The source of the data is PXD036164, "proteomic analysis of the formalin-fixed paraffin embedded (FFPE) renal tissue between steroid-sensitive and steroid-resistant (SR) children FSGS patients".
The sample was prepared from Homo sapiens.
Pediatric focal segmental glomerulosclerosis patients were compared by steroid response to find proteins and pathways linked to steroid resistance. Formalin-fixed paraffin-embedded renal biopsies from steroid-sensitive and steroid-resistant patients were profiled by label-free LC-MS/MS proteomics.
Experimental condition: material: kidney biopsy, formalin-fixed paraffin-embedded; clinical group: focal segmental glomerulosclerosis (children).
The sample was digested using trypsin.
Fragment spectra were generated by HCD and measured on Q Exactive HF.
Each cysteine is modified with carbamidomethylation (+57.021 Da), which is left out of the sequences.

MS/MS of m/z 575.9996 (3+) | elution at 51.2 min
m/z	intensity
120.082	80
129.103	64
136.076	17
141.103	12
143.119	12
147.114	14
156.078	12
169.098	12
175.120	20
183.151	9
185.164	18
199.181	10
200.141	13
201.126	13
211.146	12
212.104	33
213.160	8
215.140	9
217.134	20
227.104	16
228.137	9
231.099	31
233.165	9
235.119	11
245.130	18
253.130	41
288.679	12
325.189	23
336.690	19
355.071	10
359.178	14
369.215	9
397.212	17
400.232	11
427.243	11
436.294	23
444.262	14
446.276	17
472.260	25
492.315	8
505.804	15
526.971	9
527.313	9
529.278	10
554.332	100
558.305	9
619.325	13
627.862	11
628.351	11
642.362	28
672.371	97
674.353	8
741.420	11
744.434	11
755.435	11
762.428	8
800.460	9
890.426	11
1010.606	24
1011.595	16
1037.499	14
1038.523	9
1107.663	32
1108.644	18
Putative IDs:
1) FPNLFPPLKPETVAR (99%)
Modified residues: none
Molecular formula: C83H128N20O20
Monoisotopic mass: 1724.9614 Da
Intensity explained: 59%
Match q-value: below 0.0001
Protein's organism: Homo sapiens
Stretches of unproven order: P7-L8, P10-E11, T12-A14
Explained peaks: {"120.082": "imm F", "175.120": "y1", "183.151": "internal-PL-CO", "200.141": "internal-NL-CO", "201.126": "internal-TV", "211.146": "internal-PL", "212.104": "internal-PN", "217.134": "a2", "227.104": "internal-PE", "228.137": "internal-NL", "231.099": "internal-ET", "245.130": "b2", "325.189": "internal-PNL", "336.690": "y6^2", "359.178": "b3", "436.294": "internal-PPLK", "444.262": "a4", "446.276": "y4", "472.260": "b4", "505.804": "y9^2", "526.971": "y14^3", "554.332": "y10^2", "619.325": "b5", "627.862": "y11^2", "672.371": "y6", "741.420": "y13^2", "800.460": "y7", "1010.606": "y9", "1107.663": "y10"}